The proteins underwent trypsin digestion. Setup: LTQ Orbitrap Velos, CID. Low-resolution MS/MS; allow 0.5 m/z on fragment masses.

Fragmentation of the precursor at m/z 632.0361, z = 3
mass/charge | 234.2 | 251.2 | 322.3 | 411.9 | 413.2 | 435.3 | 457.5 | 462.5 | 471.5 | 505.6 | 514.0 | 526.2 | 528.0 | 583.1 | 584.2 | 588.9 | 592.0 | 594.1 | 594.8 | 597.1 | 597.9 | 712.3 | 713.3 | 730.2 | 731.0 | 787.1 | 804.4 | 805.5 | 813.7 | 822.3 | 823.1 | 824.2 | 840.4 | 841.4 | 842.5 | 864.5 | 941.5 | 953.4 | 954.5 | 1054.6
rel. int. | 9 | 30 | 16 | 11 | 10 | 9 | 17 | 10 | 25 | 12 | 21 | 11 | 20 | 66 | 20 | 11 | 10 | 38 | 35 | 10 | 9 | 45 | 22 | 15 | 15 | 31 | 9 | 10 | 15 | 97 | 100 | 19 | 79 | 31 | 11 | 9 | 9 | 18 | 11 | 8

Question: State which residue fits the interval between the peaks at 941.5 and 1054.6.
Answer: Observed 113.1, residue mass 113.1, matched to leucine or isoleucine (L/I).

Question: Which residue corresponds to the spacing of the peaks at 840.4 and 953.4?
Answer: The interval measures 113.0 and matches leucine or isoleucine (L/I), residue mass 113.1.

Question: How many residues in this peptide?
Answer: Length: 16 residues.

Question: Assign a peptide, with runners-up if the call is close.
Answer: LHAIK[Label:13C(6)15N(2)]EQLIQEGLLDR[Label:13C(6)15N(4)]
Certainty: very strong, 99%
Close rivals: none in contention

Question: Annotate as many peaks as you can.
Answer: 251.2: b2; 322.3: b3; 413.2: y3; 435.3: b4; 471.5: b8 2+; 526.2: y4; 528.0: b9 2+; 583.1: y5 or b10-H2O 2+; 592.0: b10 2+; 594.8: y15 3+; 712.3: y6; 713.3: y6 M+1; 730.2: y12 2+; 787.1: y13 2+; 822.3: y14 2+; 840.4: y7; 841.4: y7 M+1; 941.5: b8; 953.4: y8; 954.5: y8 M+1; 1054.6: b9